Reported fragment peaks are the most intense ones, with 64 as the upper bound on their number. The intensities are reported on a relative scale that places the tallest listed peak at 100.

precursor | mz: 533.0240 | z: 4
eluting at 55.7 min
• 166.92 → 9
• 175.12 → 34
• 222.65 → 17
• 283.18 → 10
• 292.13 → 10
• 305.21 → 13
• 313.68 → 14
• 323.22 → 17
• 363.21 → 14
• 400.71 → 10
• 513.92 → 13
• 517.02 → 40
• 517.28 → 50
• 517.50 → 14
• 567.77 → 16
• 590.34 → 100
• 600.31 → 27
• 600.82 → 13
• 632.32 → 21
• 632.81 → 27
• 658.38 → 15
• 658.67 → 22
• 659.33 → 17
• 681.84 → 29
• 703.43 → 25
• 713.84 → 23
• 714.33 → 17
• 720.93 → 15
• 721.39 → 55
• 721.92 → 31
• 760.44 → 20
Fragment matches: y1 at 175.12, y3^2 at 222.65, cleaved tag at 305.21, y11^3 at 513.92, precursor-CH4SO^4 at 517.02, precursor-CH4SO^4 M+1 at 517.28, b3 at 590.34, y9-CH4SO^2 at 600.31, y9^2 at 632.32, y10-CH4SO^2 at 681.84, b4 at 703.43, y10^2 at 713.84
Suggested sequence: (tmtpro)-LGDLYEEEM(ox)RELRR, good, 90%
Modifications: a TMTpro tag on the N-terminus and oxidation on M9; Formula: C84[13C]7H150N24[15N]2O30S; Monoisotopic mass: 2128.0907 Da; Precursor mass error: -11.2 ppm; Measured neutral mass: 2128.067 Da

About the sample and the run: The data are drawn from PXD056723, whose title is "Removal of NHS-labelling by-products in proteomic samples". The study covers Homo sapiens and Bos taurus. Recorded for this sample: strain: Expi293; material: cell line tryptic peptides; treatment: Tris quench. Protease: trypsin. The instrument was Orbitrap Ascend, and the fragmentation method was HCD.